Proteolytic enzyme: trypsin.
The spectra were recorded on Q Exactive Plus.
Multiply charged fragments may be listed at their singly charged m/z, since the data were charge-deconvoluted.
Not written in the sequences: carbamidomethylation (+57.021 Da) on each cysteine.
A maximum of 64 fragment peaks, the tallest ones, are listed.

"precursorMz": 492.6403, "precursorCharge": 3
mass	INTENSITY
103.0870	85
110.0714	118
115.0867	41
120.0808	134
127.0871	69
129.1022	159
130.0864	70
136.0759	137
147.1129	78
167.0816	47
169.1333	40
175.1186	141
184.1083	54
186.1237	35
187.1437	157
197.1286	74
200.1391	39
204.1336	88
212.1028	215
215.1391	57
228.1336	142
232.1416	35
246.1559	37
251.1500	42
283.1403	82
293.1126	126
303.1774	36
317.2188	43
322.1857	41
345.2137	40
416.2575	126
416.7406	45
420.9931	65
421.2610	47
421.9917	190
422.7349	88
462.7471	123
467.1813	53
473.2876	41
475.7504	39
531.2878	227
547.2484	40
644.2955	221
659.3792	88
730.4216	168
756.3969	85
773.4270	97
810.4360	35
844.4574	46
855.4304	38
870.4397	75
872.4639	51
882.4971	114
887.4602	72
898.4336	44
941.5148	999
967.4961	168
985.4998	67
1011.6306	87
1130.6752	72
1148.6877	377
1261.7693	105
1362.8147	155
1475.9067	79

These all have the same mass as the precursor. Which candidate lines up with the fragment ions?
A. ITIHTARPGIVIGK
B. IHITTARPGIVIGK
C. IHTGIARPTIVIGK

Option A. Count of matched b and y ions: 8 for A, 6 for B and 5 for C.

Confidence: high
Identified fragments:
147.11  y1
204.13  y2
317.22  y3
1011.63  y10
1148.69  y11
1261.77  y12
421.26  y12³⁺
1362.81  y13
215.14  b2
129.10  y1-H2O
130.09  y1-NH3
186.12  y2-H2O
1130.68  y11-H2O
197.13  b2-H2O
187.14  a2
1475.91  p
110.07  immonium H